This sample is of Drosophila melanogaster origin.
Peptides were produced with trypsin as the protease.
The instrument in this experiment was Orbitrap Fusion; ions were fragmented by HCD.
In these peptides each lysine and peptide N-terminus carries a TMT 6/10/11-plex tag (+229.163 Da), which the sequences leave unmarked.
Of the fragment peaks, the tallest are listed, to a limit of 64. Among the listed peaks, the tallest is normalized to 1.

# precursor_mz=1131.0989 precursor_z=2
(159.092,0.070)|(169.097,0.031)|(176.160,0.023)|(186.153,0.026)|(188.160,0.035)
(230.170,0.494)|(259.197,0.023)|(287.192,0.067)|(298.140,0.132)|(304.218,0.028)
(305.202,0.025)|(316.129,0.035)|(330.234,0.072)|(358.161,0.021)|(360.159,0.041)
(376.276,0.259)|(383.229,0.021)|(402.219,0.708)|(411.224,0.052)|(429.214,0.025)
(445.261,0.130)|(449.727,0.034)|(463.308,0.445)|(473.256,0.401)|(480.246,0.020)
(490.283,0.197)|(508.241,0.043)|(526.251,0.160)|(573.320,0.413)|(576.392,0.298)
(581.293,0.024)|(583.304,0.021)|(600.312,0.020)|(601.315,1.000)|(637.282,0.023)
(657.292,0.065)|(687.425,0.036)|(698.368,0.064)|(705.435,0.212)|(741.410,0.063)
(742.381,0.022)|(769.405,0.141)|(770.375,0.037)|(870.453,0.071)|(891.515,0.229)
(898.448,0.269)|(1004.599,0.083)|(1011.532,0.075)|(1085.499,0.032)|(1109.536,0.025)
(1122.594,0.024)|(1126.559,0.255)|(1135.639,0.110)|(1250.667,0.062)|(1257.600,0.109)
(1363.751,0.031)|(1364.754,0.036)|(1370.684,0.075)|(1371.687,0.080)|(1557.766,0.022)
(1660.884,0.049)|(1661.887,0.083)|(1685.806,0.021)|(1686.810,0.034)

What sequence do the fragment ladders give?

The 2+ precursor ion, m/z 1131.0989, has neutral mass 2260.183 Da.

y series, read from the C-terminus, beginning at water plus a proton (19.018):
y1 376.276: +357.258 = K(+229.16)
y2 463.308: +87.032 = S
y3 576.392: +113.084 = L/I
y4 705.435: +129.043 = E
y5 891.515: +186.080 = W
y6 1004.599: +113.084 = L/I
y7 1135.639: +131.040 = M
y8 1250.667: +115.028 = D
y9 1363.751: +113.084 = L/I
y(n) 1660.884: +297.133 = an unread stretch
Beyond the last y ion, up to the whole peptide (MH+): 600.31 = an unread stretch

b ions in order from the N-terminus, measured from a proton (1.007):
b1 287.192: +286.185 = G with the terminal +229.16
b2 402.219: +115.027 = D
b3 473.256: +71.037 = A
b4 601.315: +128.059 = Q
b5 698.368: +97.053 = P
b6 769.405: +71.037 = A
b7 898.448: +129.043 = E
b8 1011.532: +113.084 = L/I
b9 1126.559: +115.027 = D
b10 1257.600: +131.041 = M
b11 1370.684: +113.084 = L/I
b13 1685.806: +315.122 = a gap that may be E + W (this step gives no order)
Taking water and the last b ion from MH+ leaves 557.37 = an unread stretch

The matched peptide is GDAQPAEIDMLWEISK, calculated mass 2260.182 Da. Note that the steps do not separate L from I.

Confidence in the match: very high
Identified fragments:
immonium W 159.092
int PA 169.097
whole tag 230.170
a1 259.197
b1 287.192
int PAE 298.140
int WE 316.129
int EID 358.161
int IDM 360.159
y1 376.276
b2 402.219
int PAEI 411.224
int LWE 429.214
a3 445.261
y2 463.308
b3 473.256
int PAEID 526.251
a4 573.320
y3 576.392
b4-H2O 583.304
b4 601.315
int PAEIDM 657.292
y4-H2O 687.425
b5 698.368
y4 705.435
a6 741.410
b6 769.405
a7 870.453
y5 891.515
b7 898.448
y6 1004.599
b8 1011.532
b9-NH3 1109.536
prec-NH3^2+ 1122.594
b9 1126.559
y7 1135.639
y8 1250.667
b10 1257.600
y9 1363.751
y9 M+1 1364.754
b11 1370.684
b11 M+1 1371.687
y12 1660.884
y12 M+1 1661.887
b13 1685.806
b13 M+1 1686.810